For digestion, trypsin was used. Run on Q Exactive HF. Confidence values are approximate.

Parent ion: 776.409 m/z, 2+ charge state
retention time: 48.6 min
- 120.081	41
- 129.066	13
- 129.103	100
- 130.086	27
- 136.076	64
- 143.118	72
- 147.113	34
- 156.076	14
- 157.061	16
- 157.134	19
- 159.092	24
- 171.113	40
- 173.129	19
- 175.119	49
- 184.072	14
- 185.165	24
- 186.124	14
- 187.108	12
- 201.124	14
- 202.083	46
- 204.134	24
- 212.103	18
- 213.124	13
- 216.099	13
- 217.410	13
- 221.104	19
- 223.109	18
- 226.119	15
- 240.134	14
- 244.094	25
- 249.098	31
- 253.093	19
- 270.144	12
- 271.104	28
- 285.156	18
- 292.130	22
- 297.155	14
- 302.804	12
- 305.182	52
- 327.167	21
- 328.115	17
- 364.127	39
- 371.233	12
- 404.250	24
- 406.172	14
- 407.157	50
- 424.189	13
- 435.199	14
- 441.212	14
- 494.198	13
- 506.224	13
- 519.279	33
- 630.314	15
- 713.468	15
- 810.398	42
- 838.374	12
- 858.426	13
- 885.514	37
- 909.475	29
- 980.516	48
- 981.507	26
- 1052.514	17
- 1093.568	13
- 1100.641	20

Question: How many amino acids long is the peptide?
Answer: Its length is 15 residues.

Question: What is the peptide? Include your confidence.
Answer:
1) GINSSIAVYQDVTGK, probability 90%

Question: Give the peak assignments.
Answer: y1-H2O = 129.10, y1-NH3 = 130.09, Imm-Y = 136.08, a2 = 143.12, y1 = 147.11, b2 = 171.11, y2-H2O = 186.12, y2-NH3 = 187.11, y2 = 204.13, b3 = 285.16, y3 = 305.18, y4 = 404.25, internal-YQD = 407.16, b5-H2O = 441.21, internal-VYQD = 506.22, y5 = 519.28, y6-NH3 = 630.31, y7 = 810.40, y8 = 909.48

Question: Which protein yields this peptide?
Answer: Acetohydroxy-acid reductoisomerase (IFM53868_04602, A0ABQ1APQ4, Aspergillus udagawae), residues 299 to 313 (not unique: other genes encoding it, 3).

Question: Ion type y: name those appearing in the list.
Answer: y1, y2, y3, y4, y5, y7 and y8.